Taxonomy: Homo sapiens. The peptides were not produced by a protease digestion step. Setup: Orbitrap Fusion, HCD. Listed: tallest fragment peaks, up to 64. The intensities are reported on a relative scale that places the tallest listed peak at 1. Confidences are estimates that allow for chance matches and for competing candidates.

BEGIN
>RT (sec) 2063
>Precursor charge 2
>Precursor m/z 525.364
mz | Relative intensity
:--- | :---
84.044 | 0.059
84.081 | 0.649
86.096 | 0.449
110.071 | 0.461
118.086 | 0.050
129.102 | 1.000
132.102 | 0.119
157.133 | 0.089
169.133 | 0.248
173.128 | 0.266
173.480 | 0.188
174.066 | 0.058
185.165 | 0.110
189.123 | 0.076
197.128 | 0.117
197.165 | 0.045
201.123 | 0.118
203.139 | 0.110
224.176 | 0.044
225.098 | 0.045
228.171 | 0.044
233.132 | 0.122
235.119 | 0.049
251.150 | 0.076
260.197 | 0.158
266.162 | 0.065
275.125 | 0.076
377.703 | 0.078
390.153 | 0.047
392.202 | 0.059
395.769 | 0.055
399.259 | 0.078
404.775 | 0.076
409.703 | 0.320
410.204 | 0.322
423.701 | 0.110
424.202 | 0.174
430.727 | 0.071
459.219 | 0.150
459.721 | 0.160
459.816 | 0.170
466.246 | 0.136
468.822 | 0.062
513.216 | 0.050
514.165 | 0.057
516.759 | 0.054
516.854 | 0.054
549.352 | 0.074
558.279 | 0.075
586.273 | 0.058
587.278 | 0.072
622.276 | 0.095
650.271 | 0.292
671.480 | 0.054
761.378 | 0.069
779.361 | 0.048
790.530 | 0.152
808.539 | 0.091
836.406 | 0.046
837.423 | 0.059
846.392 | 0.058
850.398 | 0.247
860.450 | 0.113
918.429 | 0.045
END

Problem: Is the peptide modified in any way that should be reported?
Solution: No reportable modification.

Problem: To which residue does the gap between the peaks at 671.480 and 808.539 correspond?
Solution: gap=137.059; residue=histidine (H); residue mass=137.059

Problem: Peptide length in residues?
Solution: Length: 9 residues.

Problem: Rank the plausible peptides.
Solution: KLHKALVKL - fairly confident

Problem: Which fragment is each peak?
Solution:
y1 +L 132.102
y2 +K 260.197
y6 671.480
y7 +H 808.539
y7++ 404.775
b7 790.530
b7++ 395.769
b8++ +K 459.816
b2-H2O 224.176
parent-NH3++ 516.854
immonium K-NH3 84.081
immonium L/I 86.096
immonium H 110.071

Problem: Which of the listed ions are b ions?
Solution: b7 and b8.